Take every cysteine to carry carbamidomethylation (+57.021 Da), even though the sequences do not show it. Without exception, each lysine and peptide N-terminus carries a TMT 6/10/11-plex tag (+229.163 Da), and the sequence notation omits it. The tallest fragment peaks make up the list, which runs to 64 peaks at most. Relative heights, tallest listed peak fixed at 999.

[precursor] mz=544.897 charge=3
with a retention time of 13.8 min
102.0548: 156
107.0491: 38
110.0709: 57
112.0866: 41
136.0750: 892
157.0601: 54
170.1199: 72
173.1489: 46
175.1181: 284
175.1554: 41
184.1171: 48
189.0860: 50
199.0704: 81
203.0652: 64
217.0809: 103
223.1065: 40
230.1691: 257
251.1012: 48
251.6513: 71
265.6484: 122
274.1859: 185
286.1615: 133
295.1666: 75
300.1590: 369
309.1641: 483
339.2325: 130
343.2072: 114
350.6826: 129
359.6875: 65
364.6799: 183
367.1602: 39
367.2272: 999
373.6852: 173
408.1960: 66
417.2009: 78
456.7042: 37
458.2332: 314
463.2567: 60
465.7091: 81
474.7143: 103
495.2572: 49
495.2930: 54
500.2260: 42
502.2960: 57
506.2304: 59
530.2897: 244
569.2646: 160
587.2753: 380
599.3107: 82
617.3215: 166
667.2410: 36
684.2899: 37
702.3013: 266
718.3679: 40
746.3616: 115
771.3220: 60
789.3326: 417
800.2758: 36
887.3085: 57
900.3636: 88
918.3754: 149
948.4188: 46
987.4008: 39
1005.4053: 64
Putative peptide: HYSESDEDS(+79.97)VR, probability 0.99
Modified residues: phosphorylation on S9
Theoretical neutral mass: 1631.6668 Da
Backbone bonds with an ion: 8 of 10
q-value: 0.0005
Protein: Eukaryotic elongation factor 2 kinase (eef2k, E7F318)
Protein positions: 488-498
Taxon: Danio rerio
Residues the ladder does not order: E7-S9
Annotated peaks: 175.1181 y1 | 274.1859 y2 | 800.2758 y6 | 887.3085 y7 | 367.2272 b1 | 184.1171 b1^2 | 530.2897 b2 | 265.6484 b2^2 | 617.3215 b3 | 309.1641 b3^2 | 746.3616 b4 | 373.6852 b4^2 | 417.2009 b5^2 | 948.4188 b6 | 474.7143 b6^2 | 343.2072 y3-H3PO4 | 458.2332 y4-H3PO4 | 587.2753 y5-H3PO4 | 667.2410 y5-H2O | 702.3013 y6-H3PO4 | 789.3326 y7-H3PO4 | 918.3754 y8-H3PO4 | 1005.4053 y9-H3PO4 | 599.3107 b3-H2O | 300.1590 b3-H2O^2 | 364.6799 b4-H2O^2 | 408.1960 b5-H2O^2 | 465.7091 b6-H2O^2 | 339.2325 a1 | 502.2960 a2 | 718.3679 a4 | 189.0860 int SE-CO | 199.0704 int SE-H2O | 203.0652 int SD | 217.0809 int SE | 223.1065 int YS-CO | 251.1012 int YS | 102.0548 immonium E | 110.0709 immonium H | 112.0866 immonium R-NH3 | 136.0750 immonium Y | 230.1691 whole tag

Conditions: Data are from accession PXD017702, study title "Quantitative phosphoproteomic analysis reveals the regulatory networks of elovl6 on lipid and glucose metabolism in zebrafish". The sample is from Danio rerio. The sample: material: liver; extract: IMAC phosphopeptide enrichment; tmt mix: wild type and elovl6 knockout livers. Protease for the digest: trypsin. MS instrument: Q Exactive Plus | fragmentation: HCD.